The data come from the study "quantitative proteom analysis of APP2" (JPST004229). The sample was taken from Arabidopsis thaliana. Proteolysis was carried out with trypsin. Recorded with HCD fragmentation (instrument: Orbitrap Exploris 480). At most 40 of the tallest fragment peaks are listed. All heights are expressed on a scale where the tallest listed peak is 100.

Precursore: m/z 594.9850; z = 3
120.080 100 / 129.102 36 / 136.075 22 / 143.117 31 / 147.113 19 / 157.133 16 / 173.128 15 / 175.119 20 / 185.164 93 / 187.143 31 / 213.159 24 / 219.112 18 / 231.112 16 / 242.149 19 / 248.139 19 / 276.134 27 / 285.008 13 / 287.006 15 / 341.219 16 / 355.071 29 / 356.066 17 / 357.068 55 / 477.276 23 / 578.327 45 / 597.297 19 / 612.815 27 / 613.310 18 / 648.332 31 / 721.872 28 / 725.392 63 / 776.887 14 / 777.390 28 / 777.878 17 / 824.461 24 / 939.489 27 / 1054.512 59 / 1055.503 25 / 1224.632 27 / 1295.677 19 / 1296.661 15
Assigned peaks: 175.119 [y1 +R], 721.872 [y13^2+], 341.219 [b3 +ILN], 939.489 [b9]
Proposed peptide: ILNNAENLGEVLRGDR, low